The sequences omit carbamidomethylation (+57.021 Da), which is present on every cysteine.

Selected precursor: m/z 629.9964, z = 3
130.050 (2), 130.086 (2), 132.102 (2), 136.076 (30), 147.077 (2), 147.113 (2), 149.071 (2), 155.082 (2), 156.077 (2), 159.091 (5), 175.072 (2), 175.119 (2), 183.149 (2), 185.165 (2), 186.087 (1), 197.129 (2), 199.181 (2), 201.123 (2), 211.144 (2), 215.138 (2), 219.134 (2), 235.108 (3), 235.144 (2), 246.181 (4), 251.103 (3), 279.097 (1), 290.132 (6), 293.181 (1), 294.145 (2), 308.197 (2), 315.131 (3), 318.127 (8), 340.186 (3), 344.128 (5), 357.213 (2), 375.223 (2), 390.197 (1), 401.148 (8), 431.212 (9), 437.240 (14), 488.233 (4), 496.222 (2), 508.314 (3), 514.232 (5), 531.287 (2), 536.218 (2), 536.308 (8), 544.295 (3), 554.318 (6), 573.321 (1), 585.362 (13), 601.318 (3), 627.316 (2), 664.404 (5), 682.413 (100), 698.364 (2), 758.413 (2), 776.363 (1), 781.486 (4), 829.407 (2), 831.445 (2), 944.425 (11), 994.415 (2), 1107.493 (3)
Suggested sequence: WMILGPMDYVPPIEVK - very strong, 99%
Monoisotopic mass: 1886.9675 Da
Backbone bonds with an ion: 13 of 15
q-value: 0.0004
Neutral mass: 1886.967 Da
Peak assignments: [(130.09, "y1-NH3"), (136.08, "imm Y"), (147.11, "y1"), (155.08, "int. GP"), (159.09, "imm W"), (183.15, "int. PI-CO"), (197.13, "int. VP"), (211.14, "int. PI"), (246.18, "y2"), (251.10, "int. DY-CO"), (279.10, "int. DY"), (290.13, "a2"), (293.18, "y5^2+"), (308.20, "int. PPI"), (318.13, "b2"), (340.19, "int. PIE"), (344.13, "int. PMD"), (357.21, "y3-H2O"), (375.22, "y3"), (401.15, "int. GPMD"), (431.21, "b3"), (437.24, "int. PPIE"), (536.31, "int. PPIEV"), (544.30, "b4"), (573.32, "a5"), (585.36, "y5"), (601.32, "b5"), (664.40, "y6-H2O"), (682.41, "y6"), (698.36, "b6"), (781.49, "y7"), (829.41, "b7"), (944.43, "b8"), (1107.49, "b9")]

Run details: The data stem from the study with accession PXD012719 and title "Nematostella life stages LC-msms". Organism: Nematostella vectensis. The digest was prepared with trypsin. The measurements were made on Q Exactive. Where isotope peaks gave a fragment's charge, it was converted to its singly charged m/z.